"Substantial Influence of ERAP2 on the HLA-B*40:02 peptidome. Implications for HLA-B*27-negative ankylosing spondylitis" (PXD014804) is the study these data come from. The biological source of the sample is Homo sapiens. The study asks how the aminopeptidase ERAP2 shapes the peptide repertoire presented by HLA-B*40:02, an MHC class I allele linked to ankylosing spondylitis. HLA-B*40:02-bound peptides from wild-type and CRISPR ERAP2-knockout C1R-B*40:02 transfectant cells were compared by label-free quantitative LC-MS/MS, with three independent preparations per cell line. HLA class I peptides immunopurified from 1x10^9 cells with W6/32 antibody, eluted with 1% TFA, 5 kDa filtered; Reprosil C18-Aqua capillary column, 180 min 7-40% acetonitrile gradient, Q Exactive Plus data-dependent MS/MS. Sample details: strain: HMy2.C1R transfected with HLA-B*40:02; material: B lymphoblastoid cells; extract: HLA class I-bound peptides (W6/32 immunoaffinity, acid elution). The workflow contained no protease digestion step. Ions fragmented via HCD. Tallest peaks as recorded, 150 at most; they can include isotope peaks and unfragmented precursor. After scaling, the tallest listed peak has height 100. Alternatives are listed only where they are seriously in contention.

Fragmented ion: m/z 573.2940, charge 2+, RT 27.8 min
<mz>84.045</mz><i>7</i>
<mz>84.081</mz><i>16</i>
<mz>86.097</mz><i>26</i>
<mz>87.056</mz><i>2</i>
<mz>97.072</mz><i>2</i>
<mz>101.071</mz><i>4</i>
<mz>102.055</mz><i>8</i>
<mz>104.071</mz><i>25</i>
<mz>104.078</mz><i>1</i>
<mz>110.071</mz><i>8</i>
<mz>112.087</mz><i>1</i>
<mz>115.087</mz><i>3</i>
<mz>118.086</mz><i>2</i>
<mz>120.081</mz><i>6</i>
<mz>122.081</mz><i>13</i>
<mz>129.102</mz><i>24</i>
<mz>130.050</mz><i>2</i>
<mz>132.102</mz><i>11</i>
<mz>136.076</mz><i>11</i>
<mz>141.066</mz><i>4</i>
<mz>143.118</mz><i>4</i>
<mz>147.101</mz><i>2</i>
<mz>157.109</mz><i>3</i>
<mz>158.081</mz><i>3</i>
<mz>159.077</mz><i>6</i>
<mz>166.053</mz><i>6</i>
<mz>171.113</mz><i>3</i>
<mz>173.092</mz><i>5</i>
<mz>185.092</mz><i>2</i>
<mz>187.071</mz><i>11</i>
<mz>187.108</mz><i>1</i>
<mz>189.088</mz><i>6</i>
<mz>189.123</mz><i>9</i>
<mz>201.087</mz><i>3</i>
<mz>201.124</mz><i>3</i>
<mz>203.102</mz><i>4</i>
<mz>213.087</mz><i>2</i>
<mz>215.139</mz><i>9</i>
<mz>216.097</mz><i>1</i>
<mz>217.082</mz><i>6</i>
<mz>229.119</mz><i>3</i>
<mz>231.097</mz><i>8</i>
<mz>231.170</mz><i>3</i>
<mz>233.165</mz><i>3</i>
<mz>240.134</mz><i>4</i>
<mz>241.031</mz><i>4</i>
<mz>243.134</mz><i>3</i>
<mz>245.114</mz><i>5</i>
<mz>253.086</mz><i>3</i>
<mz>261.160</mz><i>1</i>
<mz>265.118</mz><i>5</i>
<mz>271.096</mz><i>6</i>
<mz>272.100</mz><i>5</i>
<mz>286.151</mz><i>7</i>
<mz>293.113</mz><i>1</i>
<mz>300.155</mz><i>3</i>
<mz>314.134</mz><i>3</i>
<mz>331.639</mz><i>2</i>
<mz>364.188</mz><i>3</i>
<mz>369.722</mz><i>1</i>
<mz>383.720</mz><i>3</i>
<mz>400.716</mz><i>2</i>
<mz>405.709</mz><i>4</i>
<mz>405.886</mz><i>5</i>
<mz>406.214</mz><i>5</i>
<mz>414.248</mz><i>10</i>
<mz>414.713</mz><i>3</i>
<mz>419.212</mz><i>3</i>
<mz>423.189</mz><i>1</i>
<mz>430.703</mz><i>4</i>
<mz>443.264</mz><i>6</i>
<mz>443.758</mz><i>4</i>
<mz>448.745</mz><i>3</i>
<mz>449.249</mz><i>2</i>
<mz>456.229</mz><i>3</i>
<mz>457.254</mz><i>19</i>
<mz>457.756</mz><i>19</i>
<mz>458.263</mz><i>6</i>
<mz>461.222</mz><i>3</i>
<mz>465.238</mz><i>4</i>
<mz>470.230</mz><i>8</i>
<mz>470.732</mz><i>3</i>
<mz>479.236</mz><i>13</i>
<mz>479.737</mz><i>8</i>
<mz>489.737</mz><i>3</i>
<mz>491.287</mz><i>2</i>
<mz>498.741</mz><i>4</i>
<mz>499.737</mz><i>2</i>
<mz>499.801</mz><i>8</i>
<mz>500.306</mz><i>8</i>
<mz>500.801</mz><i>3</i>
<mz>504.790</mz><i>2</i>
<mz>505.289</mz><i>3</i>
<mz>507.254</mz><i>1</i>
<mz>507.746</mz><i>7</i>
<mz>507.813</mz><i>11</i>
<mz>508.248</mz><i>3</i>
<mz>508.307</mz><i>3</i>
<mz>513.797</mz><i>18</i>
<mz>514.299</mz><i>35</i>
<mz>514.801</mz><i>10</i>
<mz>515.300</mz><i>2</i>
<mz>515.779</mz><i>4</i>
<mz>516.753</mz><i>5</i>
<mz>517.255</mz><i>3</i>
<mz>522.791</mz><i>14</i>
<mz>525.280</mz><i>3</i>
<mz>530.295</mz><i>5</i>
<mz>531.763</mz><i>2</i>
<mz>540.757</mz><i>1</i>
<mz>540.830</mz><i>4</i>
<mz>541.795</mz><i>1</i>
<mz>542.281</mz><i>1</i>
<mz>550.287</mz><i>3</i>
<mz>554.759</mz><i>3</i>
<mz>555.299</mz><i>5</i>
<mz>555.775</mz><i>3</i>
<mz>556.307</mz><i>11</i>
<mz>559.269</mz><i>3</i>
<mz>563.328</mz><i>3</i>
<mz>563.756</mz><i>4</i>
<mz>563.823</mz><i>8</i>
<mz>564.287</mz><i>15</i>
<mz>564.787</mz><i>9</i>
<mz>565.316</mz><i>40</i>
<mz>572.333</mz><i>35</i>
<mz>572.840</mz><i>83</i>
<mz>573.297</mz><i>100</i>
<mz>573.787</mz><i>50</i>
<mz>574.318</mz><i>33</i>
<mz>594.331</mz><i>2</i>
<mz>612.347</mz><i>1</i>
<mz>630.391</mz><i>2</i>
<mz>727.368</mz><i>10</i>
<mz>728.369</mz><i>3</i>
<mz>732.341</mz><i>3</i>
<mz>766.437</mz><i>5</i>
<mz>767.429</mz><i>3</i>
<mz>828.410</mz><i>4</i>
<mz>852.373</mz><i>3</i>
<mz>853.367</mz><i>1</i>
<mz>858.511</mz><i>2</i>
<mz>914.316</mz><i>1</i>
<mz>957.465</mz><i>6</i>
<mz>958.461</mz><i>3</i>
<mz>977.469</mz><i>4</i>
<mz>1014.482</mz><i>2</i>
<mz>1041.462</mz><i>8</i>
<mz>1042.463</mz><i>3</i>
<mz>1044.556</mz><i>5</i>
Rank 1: REKPTDTEGL, 0.99
Elemental formula: C47H80N14O19
Precursor error: +0.9 ppm
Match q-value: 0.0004
Taxon: Homo sapiens
Neutral mass: 1144.573 Da
What each peak is: 84.05 = immonium E-18 | 84.08 = immonium K-17 | 86.10 = immonium L/I | 102.06 = immonium E | 112.09 = immonium R-17 | 132.10 = y1 | 171.11 = y2-18 | 189.12 = y2 | 286.15 = b2 | 300.16 = y3-18 | 314.13 = internal PTD | 364.19 = b6^2+ | 405.71 = b7-18^2+ | 414.25 = b3 | 414.71 = b7^2+ | 419.21 = y4 | 470.23 = b8-18^2+ | 470.73 = b8-18^2+ isotope | 479.24 = b8^2+ | 479.74 = b8^2+ isotope | 498.74 = b9-18^2+ | 507.75 = b9^2+ | 508.25 = b9^2+ isotope | 564.29 = parent-18^2+ | 564.79 = parent-18^2+ isotope | 573.30 = parent^2+ | 594.33 = b5-18 | 612.35 = b5 | 727.37 = b6 | 728.37 = b6 isotope | 732.34 = y7 | 957.47 = b8 | 958.46 = b8 isotope | 1014.48 = b9